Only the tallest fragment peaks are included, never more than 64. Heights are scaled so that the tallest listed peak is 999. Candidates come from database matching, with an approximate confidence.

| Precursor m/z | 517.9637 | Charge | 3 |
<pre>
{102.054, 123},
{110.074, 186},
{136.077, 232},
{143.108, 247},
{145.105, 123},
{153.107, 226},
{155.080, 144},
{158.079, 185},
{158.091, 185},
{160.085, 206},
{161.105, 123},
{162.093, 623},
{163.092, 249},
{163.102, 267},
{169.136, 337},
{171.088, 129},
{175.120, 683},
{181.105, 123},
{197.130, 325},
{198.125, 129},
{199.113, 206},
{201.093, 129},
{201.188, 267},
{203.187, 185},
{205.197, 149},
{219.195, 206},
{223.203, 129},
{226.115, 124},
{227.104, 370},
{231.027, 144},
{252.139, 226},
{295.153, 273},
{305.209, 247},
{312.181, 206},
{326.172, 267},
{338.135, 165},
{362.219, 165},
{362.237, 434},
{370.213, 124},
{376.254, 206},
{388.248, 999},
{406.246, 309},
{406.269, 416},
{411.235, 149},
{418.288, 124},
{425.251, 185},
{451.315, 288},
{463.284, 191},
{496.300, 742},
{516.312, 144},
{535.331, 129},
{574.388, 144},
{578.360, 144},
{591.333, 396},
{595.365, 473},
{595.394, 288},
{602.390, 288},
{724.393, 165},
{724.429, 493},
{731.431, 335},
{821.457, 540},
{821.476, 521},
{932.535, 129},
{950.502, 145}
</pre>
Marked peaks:
- y1, 175.12
- y2, 312.18
- y4, 496.30
- y5, 595.37
- y7, 821.46
- y7^2, 411.24
- y8, 950.50
- b3, 602.39
- b4, 731.43
- y1-NH3, 158.09
- y2-NH3, 295.15
- a3, 574.39
- int PVE, 326.17
- imm(E), 102.05
- imm(H), 110.07
Candidates, best first:
  [iTRAQ8plex]-TPVEPEVAIHR: near certain
Elemental formula: C62[13C]7H114N19[15N]O20 | Calculated mass: 1550.8723 Da | Precursor mass error: -2.0 ppm | Matched intensity: 28% | Bond coverage: 6 of 10 | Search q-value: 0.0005 | Protein match: Ribosomal protein S20 (RPS20, A0ABI7XY48) | Position in protein: 9-19 | Protein's organism: Felis catus | Neutral mass: 1550.869 Da

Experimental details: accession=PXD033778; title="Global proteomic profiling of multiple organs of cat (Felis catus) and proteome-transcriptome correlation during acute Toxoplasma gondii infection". Sample origin: Felis catus. Enzyme used for proteolysis: trypsin. The instrument used was TripleTOF 5600.